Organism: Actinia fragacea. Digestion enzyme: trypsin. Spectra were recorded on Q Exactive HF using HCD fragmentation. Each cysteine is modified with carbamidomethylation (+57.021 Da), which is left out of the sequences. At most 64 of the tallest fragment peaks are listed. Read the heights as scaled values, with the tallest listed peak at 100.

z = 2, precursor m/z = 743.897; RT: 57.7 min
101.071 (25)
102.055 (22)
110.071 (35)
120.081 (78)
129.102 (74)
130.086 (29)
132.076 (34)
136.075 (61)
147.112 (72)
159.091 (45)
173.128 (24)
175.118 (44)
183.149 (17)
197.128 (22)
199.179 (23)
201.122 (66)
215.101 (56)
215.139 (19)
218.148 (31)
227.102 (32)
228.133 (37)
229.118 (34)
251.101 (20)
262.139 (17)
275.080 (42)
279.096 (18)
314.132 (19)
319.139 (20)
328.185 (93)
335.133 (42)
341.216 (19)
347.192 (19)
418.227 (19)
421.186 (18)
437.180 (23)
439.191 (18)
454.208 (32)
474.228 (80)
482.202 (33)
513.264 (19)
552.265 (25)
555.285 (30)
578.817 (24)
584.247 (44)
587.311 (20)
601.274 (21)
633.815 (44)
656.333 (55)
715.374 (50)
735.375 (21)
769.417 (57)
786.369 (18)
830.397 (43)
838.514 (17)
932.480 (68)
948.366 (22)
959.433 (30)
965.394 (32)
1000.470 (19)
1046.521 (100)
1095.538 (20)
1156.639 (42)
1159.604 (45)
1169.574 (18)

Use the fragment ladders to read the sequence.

The precursor at m/z 743.897, charge 2+, has a neutral mass of 1485.779 Da.

Here is the y series, read from the C-terminus and starting from water plus a proton (19.018):
y1 147.112: +128.094 = K
y2 218.148: +71.036 = A
y3 347.192: +129.044 = E
y4 418.227: +71.035 = A
y5 555.285: +137.058 = H
y6 656.333: +101.048 = T
y7 769.417: +113.084 = L/I
y8 932.480: +163.063 = Y
y9 1046.521: +114.041 = N
y10 1159.604: +113.083 = L/I
Whole peptide (MH+) minus the last y ion: 327.18 = an unresolved gap

Start at 1.007 (a proton) and follow the b series from the N-terminus:
b2 215.101: +214.094 = a mass that would fit D + V
b3 328.185: +113.084 = L/I

These singly charged ions give only part of the sequence: [gap 214.094]LLNYLTHAEAK. Any L could be I.

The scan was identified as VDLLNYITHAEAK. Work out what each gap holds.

214.094 = VD (calculated 214.095)
Whole peptide: calculated 1485.783 Da, measured 1485.779.

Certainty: near certain
Peak annotations:
E immonium	102.055
H immonium	110.071
y1-H2O	129.102
y1-NH3	130.086
Y immonium	136.075
y1	147.112
y2-NH3	201.122
b2	215.101
y2	218.148
b3	328.185
int. LLN	341.216
y3	347.192
y4	418.227
int. THAE	439.191
y5	555.285
y6	656.333
prec-NH3++	735.375
y7	769.417
y8	932.480
y9	1046.521
y10	1159.604